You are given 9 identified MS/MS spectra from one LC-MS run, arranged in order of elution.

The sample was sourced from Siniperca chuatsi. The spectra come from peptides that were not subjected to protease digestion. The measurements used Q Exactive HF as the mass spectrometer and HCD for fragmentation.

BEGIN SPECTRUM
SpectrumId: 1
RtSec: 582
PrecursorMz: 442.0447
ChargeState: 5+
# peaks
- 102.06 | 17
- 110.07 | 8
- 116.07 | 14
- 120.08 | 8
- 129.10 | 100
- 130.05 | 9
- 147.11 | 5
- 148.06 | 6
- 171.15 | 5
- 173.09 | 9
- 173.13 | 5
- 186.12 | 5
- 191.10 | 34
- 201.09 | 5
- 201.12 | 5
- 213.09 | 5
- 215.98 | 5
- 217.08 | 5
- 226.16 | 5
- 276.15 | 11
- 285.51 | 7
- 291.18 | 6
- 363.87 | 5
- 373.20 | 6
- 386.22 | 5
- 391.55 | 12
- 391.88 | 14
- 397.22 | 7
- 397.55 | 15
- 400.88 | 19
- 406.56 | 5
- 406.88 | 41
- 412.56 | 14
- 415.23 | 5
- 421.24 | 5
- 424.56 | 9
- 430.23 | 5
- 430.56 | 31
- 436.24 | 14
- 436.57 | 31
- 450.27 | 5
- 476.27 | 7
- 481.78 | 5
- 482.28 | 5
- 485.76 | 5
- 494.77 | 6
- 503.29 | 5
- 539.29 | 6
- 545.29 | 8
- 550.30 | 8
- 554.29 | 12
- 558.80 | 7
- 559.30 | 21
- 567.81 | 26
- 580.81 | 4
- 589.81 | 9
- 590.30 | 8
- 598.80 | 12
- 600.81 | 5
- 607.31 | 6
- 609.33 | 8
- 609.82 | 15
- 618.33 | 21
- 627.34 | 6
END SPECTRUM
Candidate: KKEGGKATVETDTGKTVTVKE
ID confidence: 90%
Cleavages seen: 8 of 20 | Stretches of unproven order: E3-V9, T13-V17, T18-V19
Explained peaks: 148.06 [y1]; 276.15 [y2]; 476.27 [y4]; 481.78 [y9^2]; 539.29 [y10^2]; 589.81 [y11^2]; 436.57 [y12^3]; 129.10 [b2^2]; 450.27 [b9^2]; 130.05 [y1-18]; 580.81 [y11-18^2]; 482.28 [b5-18]; 102.06 [imm(E)]

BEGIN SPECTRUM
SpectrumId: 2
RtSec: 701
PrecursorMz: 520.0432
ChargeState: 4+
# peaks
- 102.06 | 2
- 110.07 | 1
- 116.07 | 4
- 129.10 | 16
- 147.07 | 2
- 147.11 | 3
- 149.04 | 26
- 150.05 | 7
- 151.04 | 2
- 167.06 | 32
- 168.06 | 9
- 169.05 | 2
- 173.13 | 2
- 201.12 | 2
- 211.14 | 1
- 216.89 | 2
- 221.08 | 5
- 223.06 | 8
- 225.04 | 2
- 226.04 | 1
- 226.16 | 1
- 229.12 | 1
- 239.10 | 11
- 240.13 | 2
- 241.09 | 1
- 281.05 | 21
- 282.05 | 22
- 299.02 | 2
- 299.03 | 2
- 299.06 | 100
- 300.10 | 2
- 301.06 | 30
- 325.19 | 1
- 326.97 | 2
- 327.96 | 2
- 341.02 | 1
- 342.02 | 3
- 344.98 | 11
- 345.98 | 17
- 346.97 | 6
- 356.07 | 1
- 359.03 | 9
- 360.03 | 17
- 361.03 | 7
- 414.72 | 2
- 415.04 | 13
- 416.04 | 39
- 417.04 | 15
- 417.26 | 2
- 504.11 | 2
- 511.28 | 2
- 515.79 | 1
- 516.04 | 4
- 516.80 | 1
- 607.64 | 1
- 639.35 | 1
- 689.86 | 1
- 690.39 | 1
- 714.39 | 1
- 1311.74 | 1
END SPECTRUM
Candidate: KKEGGKATVETDTGKTVTVK
ID confidence: 90%
Cleavages seen: 4 of 19 | Stretches of unproven order: E3-T8, V9-D12, T13-V19
Explained peaks: 147.11 [y1]; 417.26 [y8^2]; 639.35 [y12^2]; 129.10 [b2^2]; 515.79 [p-17^4]; 102.06 [imm(E)]

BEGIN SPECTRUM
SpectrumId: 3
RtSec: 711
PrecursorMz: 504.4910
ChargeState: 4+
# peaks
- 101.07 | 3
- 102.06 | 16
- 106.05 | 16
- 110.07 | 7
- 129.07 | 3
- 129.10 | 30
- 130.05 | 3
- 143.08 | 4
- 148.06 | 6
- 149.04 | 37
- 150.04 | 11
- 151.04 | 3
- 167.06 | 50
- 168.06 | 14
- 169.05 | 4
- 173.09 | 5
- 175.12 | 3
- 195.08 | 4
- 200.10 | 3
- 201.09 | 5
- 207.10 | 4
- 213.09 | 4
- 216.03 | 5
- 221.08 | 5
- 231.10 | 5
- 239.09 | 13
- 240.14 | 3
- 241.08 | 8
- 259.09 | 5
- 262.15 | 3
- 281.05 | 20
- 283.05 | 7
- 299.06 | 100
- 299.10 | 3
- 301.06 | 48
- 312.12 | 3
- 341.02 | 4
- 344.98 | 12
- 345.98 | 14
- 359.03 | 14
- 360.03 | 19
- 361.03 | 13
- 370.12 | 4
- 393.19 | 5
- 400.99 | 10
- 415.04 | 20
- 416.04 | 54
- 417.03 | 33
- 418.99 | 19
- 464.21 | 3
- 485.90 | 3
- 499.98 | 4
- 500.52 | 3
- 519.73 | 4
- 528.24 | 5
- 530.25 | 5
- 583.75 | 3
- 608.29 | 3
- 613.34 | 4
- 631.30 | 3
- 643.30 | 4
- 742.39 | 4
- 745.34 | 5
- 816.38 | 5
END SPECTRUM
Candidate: KRQAEEAEEQANTHMSR
ID confidence: 90%
Cleavages seen: 9 of 16 | Stretches of unproven order: K1-E5, A7-Q10
Explained peaks: 175.12 [y1]; 262.15 [y2]; 393.19 [y3]; 530.25 [y4]; 631.30 [y5]; 745.34 [y6]; 816.38 [y7]; 613.34 [b5]; 742.39 [b6]; 464.21 [y8-17^2]; 528.24 [y9-18^2]; 499.98 [p-18^4]; 101.07 [imm(Q)]; 102.06 [imm(E)]; 110.07 [imm(H)]

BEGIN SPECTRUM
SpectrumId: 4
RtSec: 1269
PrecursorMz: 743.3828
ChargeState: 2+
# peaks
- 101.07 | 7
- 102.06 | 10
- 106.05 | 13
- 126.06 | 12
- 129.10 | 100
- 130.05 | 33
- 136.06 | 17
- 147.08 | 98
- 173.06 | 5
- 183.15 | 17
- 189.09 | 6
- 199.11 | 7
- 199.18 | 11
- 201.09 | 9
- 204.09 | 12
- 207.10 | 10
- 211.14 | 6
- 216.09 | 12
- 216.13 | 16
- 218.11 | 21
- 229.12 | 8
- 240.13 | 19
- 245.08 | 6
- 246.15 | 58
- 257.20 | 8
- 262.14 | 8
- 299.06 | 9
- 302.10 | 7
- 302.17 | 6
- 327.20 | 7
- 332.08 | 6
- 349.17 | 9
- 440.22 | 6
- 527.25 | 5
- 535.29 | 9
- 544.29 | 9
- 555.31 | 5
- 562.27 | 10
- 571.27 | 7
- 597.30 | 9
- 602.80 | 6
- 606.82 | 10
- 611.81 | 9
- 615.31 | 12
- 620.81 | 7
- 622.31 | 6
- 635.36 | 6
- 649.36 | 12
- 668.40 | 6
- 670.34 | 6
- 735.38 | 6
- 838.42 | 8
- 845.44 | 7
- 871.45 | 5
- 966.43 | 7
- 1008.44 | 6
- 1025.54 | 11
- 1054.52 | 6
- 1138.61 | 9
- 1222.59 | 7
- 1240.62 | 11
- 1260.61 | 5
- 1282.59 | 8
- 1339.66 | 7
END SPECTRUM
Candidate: EKNKDPLNDSVVQ
ID confidence: 85%
Cleavages seen: 5 of 12 | Stretches of unproven order: E1-D5, P6-D9
Explained peaks: 147.08 [y1]; 246.15 [y2]; 871.45 [y8]; 615.31 [b5]; 1054.52 [b9]; 571.27 [b10^2]; 1240.62 [b11]; 620.81 [b11^2]; 1339.66 [b12]; 670.34 [b12^2]; 130.05 [y1-17]; 229.12 [y2-17]; 327.20 [y3-18]; 240.13 [b2-18]; 597.30 [b5-18]; 562.27 [b10-18^2]; 1222.59 [b11-18]; 611.81 [b11-18^2]; 102.06 [a1]; 440.22 [int DPLN]; 527.25 [int PLNDS]; 101.07 [imm(Q)]

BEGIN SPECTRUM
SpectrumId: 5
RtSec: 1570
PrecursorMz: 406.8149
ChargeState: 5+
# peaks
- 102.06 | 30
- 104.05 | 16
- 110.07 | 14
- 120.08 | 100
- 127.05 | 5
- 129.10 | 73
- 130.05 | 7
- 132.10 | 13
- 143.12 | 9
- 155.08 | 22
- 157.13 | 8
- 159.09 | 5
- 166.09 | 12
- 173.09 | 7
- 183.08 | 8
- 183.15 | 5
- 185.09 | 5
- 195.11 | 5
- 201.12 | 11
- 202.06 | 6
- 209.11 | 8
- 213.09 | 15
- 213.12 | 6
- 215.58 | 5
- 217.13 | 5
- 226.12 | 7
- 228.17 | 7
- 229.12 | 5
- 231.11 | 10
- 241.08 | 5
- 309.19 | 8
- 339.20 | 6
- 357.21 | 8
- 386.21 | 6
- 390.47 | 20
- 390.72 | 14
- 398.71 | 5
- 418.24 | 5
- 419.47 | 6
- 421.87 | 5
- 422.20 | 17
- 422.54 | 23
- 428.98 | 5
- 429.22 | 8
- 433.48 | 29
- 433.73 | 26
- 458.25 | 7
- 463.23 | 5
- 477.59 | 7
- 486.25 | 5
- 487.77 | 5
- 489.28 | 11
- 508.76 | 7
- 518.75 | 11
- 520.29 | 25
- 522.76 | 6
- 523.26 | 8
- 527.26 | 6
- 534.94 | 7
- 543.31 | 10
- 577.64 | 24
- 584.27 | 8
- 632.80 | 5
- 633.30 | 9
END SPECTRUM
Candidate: EAVGDWRKNIEDKADRK
ID confidence: 90%
Cleavages seen: 7 of 16 | Stretches of unproven order: E1-V3, G4-D5, R7-N9, I10-D12, D15-K17
Explained peaks: 418.24 [y3]; 489.28 [y4]; 309.19 [y5^2]; 487.77 [y8^2]; 458.25 [y11^3]; 520.29 [y12^3]; 577.64 [y14^3]; 129.10 [y1-18]; 183.08 [b2-18]; 463.23 [b8-17^2]; 102.06 [a1]; 173.09 [a2]; 159.09 [imm(W)]

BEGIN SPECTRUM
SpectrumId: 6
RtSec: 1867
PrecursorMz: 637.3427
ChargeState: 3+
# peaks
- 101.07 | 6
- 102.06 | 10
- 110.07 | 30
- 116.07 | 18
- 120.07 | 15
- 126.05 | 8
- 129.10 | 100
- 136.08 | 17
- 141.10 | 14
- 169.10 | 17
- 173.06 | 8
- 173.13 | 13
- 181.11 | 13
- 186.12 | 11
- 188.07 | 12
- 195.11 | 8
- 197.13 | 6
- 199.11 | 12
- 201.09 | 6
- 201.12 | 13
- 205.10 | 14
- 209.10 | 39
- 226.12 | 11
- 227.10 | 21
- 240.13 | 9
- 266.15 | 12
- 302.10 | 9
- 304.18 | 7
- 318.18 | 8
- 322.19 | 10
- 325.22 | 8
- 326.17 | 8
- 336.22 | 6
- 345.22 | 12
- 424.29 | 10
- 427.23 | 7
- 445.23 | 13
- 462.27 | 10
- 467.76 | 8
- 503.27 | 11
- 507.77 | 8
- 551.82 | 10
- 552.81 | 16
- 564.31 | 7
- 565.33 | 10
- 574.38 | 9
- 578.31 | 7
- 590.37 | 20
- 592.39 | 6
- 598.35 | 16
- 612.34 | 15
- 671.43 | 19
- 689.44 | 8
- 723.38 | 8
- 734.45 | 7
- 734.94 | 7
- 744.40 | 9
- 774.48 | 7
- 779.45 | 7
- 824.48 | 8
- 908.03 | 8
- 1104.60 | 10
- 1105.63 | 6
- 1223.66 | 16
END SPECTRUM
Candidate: HAITATQKTVDGPSGKLW
ID confidence: 90%
Cleavages seen: 6 of 17 | Stretches of unproven order: H1-A2, T4-Q7, K8-D11, G12-K16
Explained peaks: 205.10 [y1]; 318.18 [y2]; 744.40 [y7]; 209.10 [b2]; 322.19 [b3]; 723.38 [b7]; 304.18 [b3-18]; 467.76 [b9-18^2]; 181.11 [a2]; 101.07 [imm(Q)]; 110.07 [imm(H)]

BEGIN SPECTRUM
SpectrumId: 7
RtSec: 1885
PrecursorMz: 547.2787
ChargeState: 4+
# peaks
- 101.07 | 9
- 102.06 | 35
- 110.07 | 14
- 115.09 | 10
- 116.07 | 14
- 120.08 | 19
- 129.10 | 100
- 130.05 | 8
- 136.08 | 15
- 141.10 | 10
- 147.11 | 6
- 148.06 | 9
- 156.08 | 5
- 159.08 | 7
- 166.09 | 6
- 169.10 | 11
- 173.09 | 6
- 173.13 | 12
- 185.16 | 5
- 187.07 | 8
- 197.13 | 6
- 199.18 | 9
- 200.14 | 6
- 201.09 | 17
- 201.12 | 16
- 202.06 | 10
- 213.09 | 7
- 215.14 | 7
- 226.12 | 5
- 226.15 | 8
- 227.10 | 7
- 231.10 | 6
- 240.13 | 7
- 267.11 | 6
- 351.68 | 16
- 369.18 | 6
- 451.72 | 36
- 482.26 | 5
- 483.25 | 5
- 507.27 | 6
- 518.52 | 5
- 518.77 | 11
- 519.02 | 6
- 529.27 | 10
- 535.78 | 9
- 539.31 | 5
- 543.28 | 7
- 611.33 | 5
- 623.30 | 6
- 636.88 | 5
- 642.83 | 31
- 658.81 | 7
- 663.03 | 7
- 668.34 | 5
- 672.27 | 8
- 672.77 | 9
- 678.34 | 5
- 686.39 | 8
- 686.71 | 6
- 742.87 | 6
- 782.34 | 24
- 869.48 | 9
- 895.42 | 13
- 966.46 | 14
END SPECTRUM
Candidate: SRVRELEAEVDAEQRRGAD
ID confidence: 90%
Cleavages seen: 5 of 18 | Stretches of unproven order: S1-E7, A8-E9, V10-D11, Q14-D19
Explained peaks: 351.68 [y6^2]; 451.72 [y8^2]; 658.81 [y12^2]; 535.78 [b9^2]; 642.83 [b11^2]; 678.34 [b12^2]; 742.87 [b13^2]; 187.07 [y2-18]; 611.33 [b5-17]; 101.07 [imm(Q)]; 102.06 [imm(E)]

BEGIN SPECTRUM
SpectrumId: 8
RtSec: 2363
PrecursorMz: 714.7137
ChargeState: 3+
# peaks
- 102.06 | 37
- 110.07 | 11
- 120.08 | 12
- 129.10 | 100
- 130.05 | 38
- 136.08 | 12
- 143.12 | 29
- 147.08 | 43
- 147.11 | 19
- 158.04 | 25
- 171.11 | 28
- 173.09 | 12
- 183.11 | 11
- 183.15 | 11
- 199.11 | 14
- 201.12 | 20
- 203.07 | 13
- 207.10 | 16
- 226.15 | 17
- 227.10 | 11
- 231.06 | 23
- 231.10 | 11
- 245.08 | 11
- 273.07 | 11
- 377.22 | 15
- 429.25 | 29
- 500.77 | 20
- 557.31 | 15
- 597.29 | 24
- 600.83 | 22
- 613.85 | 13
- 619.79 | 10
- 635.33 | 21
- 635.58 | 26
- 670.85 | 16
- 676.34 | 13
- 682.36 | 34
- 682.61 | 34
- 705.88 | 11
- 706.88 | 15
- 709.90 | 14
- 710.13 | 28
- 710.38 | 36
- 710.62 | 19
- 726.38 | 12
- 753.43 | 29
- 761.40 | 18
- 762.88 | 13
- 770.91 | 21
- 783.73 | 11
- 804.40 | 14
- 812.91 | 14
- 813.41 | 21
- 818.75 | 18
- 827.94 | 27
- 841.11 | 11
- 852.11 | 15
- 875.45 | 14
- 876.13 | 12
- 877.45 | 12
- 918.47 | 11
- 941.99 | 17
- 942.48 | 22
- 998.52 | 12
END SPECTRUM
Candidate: RKKQADSVAELGEQIDNLQ
ID confidence: 90%
Cleavages seen: 6 of 18 | Stretches of unproven order: R1-E10, G12-E13, I15-N17
Explained peaks: 147.08 [y1]; 557.31 [b10^2]; 613.85 [b11^2]; 706.88 [b13^2]; 770.91 [b14^2]; 941.99 [b17^2]; 998.52 [b18^2]; 130.05 [y1-17]; 102.06 [imm(E)]

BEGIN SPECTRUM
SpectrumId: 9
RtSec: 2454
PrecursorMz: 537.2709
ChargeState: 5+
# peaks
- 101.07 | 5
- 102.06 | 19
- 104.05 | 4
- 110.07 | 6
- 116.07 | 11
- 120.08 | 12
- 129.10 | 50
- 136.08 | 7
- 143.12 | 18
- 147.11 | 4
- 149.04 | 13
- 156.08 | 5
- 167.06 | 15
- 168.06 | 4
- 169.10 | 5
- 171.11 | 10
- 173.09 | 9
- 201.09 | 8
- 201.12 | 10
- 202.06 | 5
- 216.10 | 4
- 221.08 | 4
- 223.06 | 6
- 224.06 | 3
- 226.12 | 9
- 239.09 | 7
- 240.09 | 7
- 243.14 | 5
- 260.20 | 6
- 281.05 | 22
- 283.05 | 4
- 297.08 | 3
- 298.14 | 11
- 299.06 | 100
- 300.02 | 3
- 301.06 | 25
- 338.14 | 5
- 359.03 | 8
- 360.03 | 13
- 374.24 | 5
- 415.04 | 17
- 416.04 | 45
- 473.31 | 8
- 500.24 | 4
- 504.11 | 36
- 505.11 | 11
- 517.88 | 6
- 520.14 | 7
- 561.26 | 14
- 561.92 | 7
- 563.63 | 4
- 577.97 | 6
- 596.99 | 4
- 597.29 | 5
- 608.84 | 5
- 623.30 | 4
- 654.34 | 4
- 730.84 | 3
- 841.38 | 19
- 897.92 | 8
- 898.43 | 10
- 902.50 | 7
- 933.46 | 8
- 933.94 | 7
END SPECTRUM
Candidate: KVQHEMEEAQERADIAESQVNKL
ID confidence: 90%
Cleavages seen: 5 of 22 | Stretches of unproven order: K1-D14, A16-Q19, K22-L23
Explained peaks: 260.20 [y2]; 374.24 [y3]; 473.31 [y4]; 841.38 [b14^2]; 561.26 [b14^3]; 897.92 [b15^2]; 101.07 [imm(Q)]; 102.06 [imm(E)]; 104.05 [imm(M)]; 110.07 [imm(H)]; 898.43 [b15^2 isotope]